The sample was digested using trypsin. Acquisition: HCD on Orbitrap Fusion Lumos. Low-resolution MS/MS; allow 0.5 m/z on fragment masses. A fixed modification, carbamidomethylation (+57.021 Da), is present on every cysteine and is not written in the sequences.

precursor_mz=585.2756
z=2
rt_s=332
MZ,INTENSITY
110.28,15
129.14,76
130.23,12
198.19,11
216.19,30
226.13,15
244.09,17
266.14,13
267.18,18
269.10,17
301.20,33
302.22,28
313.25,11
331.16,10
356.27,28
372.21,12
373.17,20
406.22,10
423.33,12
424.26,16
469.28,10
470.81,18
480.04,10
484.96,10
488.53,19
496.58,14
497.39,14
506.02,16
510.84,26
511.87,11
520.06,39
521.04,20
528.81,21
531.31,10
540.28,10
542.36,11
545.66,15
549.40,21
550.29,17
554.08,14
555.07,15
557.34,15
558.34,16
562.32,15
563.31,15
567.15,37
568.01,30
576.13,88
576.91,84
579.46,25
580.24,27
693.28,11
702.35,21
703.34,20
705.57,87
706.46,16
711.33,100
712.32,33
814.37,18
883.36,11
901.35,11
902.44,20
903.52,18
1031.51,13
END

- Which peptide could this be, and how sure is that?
  ENSKPEESHL [0.99]

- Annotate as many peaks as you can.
  216.19,a2
226.13,b2-H2O
244.09,b2
269.10,y2
313.25,b3-H2O
331.16,b3
356.27,y3
576.13,prec-H2O(2+)
693.28,y6-H2O
711.33,y6
712.32,y6 13C
814.37,b7
883.36,b8-H2O
901.35,b8

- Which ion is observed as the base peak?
  Peak m/z 711.33 -> y6: the last 6 residues (PEESHL), charge 1+.

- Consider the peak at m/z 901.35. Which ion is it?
  The m/z 901.35 peak is b8, meaning the first 8 residues (ENSKPEES), charge 1+.

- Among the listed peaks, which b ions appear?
  b2, b3, b7 and b8.

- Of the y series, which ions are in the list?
  y2, y3 and y6.